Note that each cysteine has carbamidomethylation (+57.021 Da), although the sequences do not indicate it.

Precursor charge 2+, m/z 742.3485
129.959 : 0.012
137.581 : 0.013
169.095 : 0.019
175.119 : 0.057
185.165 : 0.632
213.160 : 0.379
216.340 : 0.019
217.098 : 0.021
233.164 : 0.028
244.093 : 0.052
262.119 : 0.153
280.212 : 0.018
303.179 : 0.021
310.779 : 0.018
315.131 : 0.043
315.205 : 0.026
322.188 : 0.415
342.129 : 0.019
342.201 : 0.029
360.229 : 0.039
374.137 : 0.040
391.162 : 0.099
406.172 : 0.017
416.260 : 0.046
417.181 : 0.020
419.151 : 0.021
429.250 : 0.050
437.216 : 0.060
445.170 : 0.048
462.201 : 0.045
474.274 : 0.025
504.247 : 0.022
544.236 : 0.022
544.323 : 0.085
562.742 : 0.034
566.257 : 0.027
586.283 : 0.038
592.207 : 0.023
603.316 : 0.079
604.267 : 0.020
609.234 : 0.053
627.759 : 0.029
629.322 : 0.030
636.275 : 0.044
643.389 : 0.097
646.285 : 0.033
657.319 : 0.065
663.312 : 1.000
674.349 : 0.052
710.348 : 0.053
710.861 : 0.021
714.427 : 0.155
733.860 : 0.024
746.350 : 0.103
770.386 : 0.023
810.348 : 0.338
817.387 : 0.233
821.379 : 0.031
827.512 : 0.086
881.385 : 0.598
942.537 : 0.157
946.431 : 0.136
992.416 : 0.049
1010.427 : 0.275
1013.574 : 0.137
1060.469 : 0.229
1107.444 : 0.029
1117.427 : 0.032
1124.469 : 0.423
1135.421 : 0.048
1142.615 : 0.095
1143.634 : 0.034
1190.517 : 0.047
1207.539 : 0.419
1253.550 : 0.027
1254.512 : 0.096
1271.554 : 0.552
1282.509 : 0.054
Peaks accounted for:
175.12  y1 +R
322.19  y2 +F
437.22  y3 +D
566.26  y4 +E
663.31  y5 +P
810.35  y6 +M(ox)
881.39  y7 +A
1010.43  y8 +E
1124.47  y9 +N
562.74  y9^2
636.28  y10^2 +F
213.16  b2 +VI
360.23  b3 +F
474.27  b4 +N
603.32  b5 +E
674.35  b6 +A
646.29  y5-NH3
746.35  y6-CH4SO
817.39  y7-CH4SO
946.43  y8-CH4SO
992.42  y8-H2O
1060.47  y9-CH4SO
1107.44  y9-NH3
1207.54  y10-CH4SO
1254.51  y10-NH3
627.76  y10-NH3^2
586.28  b5-NH3
657.32  b6-NH3
185.17  a2
710.35  p-CH4SO^2
244.09  int NE
262.12  int FN
315.13  int NEA
342.13  int PED
374.14  int M(ox)PE
391.16  int FNE
462.20  int FNEA
504.25  int IFNE
Possible identities: {"VIFNEAM(ox)PEDFR": 0.99}
Mods: oxidation on M7 | Chemical formula: C66H98N16O21S | Theoretical neutral mass: 1482.6813 Da | Mass error: +0.8 ppm | Explained intensity: 74% | Cleavages seen: 10 of 11 | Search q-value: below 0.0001 | From protein: DNA-directed RNA polymerase subunit beta' (rpoC, A0A0D8FX28)
Apparently also in the isolation window: VIEEADLAVQIQR (2+), giving y2 303.18, b3 342.20, y3 416.26, y4 544.32, y5 643.39, y6 714.43, y7 827.51, y8 942.54, y9 1013.57, y10 1142.62

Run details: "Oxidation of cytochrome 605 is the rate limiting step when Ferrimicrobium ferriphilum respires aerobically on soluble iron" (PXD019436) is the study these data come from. Sample from Ferrimicrobium acidiphilum DSM 19497. The sample: strain: DSM 19497; material: cells. The protease used was trypsin. The spectra come from Orbitrap Fusion, and fragmentation was by HCD.